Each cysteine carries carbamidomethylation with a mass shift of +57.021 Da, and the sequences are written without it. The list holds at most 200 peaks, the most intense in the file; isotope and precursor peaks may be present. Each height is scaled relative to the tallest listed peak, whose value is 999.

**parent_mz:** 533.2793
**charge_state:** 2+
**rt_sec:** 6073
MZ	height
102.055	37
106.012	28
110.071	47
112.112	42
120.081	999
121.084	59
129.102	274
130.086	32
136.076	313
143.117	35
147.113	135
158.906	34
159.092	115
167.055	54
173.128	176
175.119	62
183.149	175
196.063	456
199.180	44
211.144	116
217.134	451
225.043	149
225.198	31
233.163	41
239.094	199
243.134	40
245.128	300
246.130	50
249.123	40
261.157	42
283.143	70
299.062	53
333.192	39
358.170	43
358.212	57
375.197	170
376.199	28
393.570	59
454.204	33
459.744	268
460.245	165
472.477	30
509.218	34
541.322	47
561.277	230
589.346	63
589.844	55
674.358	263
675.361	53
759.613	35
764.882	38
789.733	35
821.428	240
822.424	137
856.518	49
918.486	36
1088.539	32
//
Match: FPFLWNNK - 99%
PTMs: none
Formula: C54H72N12O11
Protein: Anaphase-promoting complex subunit 4 (Anapc4, Q91W96)
Location: 572-579
Taxon: Mus musculus
Measured neutral mass: 1064.544 Da
Order taken from the database: none
Peak labels: 147.113 y1, 261.157 y2, 375.197 y3, 561.277 y4, 674.358 y5, 821.428 y6, 918.486 y7, 459.744 y7^2+, 245.128 b2, 129.102 y1-H2O, 130.086 y1-NH3, 358.170 y3-NH3, 217.134 a2, 358.212 internal-PFL, 120.081 immonium F, 159.092 immonium W, 121.084 immonium F M+1, 246.130 b2 M+1, 376.199 y3 M+1, 460.245 y7^2+ M+1, 675.361 y5 M+1, 822.424 y6 M+1

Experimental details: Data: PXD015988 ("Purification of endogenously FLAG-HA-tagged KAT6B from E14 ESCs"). Derived from Mus musculus. Recorded for this sample: strain: E14 embryonic stem cells; material: nuclear extract; genotype: endogenous N-terminal FLAG-HA-tagged Kat6b; treatment: FLAG affinity purification, bait KAT6B; extract: anti-FLAG pull-down eluate, in-gel trypsin digest. The protein sample was treated with trypsin for digestion. Instrument: Orbitrap Fusion Lumos, HCD.